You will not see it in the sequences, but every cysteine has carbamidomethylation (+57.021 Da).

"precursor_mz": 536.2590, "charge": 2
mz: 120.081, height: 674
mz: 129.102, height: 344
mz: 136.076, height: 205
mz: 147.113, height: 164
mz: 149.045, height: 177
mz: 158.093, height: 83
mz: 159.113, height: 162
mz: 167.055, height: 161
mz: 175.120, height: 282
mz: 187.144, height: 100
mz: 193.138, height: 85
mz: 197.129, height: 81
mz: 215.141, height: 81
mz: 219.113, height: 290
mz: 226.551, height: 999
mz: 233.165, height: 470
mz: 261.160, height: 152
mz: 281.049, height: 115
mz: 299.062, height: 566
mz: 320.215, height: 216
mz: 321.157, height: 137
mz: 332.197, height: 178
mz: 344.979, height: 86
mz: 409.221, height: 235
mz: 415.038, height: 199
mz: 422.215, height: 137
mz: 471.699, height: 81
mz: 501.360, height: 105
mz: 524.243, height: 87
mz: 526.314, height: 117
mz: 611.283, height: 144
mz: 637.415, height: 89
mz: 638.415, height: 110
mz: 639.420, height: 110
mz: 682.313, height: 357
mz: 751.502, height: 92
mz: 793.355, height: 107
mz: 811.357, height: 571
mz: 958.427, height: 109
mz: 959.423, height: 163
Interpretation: LFEASDAYR, 99%
Mods: none
Chemical formula: C48H70N12O16
Error: +0.2 ppm
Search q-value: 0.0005
Fragment matches:
ion	m/z
F immonium	120.081
Y immonium	136.076
y1-17	158.093
y1	175.120
a2	233.165
b2	261.160
y2-17	321.157
y3	409.221
y4	524.243
y5	611.283
y6	682.313
y7-18	793.355
y7	811.357
y8	958.427

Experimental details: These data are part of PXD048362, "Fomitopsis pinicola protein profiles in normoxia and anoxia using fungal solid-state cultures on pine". Derived from Fomitopsis pinicola. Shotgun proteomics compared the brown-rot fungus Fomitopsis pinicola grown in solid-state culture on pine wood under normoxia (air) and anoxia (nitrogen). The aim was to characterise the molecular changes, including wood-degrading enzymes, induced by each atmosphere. The digestion used trypsin. Acquisition was done on Orbitrap Exploris 480.